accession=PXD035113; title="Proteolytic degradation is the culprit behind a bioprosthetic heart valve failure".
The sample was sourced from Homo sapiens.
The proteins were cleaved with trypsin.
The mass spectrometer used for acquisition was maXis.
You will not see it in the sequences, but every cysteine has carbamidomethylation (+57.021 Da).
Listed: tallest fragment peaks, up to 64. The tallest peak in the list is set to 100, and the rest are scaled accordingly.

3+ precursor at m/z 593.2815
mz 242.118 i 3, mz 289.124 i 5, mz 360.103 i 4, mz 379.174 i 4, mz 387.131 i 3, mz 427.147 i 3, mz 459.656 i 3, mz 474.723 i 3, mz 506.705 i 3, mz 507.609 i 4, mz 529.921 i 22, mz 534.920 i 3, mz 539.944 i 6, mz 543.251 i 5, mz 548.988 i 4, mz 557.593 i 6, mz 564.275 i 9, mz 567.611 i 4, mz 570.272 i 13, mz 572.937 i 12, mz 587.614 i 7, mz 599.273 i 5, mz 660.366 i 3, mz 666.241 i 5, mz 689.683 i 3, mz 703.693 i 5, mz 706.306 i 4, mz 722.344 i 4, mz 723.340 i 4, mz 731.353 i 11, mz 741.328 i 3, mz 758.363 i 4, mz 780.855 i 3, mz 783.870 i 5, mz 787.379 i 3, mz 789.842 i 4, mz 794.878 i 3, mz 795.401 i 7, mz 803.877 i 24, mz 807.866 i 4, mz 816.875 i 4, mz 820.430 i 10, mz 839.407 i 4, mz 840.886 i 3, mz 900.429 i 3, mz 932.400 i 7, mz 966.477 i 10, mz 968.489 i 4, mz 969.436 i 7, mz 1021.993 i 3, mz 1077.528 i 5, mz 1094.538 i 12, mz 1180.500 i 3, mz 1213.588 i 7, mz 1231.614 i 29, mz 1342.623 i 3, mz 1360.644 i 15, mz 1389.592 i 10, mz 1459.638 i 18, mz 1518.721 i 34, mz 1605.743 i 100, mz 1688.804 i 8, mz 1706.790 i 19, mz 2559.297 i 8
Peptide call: ATSGTEHQFCGGRLEK, 99%
Mods: only the fixed ones
Chemical formula: C73H116N24O26S
Error: +0.8 ppm
Backbone bonds with an ion: 9 of 15
From protein: Procollagen C-endopeptidase enhancer 1 (PCOLCE, Q15113)
Location: 150-165
Taxon: Homo sapiens
Observed mass: 1776.823 Da
Stretches of unproven order: F9-R13, L14-K16
Ion assignments: y8 (966.477) | y9 (1094.538) | y10 (1231.614) | y11 (1360.644) | y12++ (731.353) | y13 (1518.721) | y14 (1605.743) | y15 (1706.790) | b13 (1389.592) | y9-NH3 (1077.528) | y10-H2O (1213.588) | y11-H2O (1342.623) | y12-H2O++ (722.344) | y15-H2O (1688.804) | b3-H2O (242.118) | parent-NH3+++ (587.614)